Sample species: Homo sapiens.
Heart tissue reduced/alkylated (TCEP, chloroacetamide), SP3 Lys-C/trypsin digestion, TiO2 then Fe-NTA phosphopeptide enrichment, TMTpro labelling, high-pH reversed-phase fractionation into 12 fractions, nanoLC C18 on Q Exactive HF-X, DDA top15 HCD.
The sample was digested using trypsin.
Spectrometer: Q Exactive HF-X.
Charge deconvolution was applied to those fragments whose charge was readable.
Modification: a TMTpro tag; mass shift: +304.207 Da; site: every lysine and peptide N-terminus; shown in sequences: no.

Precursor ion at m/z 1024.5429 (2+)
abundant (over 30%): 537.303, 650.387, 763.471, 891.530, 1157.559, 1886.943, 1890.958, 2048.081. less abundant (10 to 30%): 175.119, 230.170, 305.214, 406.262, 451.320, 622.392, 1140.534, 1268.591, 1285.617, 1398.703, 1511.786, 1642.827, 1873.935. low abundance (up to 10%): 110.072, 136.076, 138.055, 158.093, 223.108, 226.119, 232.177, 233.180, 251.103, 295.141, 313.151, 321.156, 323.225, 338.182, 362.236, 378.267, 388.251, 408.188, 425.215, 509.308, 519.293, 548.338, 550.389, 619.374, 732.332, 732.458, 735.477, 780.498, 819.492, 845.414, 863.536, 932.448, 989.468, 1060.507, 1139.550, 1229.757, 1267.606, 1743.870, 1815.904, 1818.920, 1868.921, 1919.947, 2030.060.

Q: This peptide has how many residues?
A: It has 16 residues.

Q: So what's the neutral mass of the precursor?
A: 2047.071 Da [(m/z − 1.00728) × 2].

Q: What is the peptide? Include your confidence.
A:
* TMLLQPAGSLGSYSYR: 99%

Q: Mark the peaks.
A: y11 (1157.559), prec (2048.081), b3 (650.387), b5 (891.530), b4 (763.471), b2 (537.303), b1 (406.262), y13 (1398.703), y12 (1285.617), y1 (175.119), y15 (1642.827), y14 (1511.786), cleaved tag (305.214), y12-NH3 (1268.591), y11-NH3 (1140.534), a3 (622.392), y9 (989.468), y6 (732.332), y10 (1060.507), y12-H2O (1267.606), Imm-Y (136.076), a2 (509.308), a1 (378.267), y11-H2O (1139.550), a5 (863.536), int QP (226.119), a4 (735.477), y3 (425.215), y7 (845.414), y8 (932.448), y1-NH3 (158.093), b2-H2O (519.293), int PAGS (313.151), int SY (251.103), y2 (338.182), y2-NH3 (321.156), int SY-CO (223.108), y3-NH3 (408.188)

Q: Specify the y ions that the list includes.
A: y1, y2, y3, y6, y7, y8, y9, y10, y11, y12, y13, y14 and y15.

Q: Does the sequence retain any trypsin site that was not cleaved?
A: Count: 0.

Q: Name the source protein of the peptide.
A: Prostaglandin-H2 D-isomerase (PTGDS, P41222), residues 93 to 108.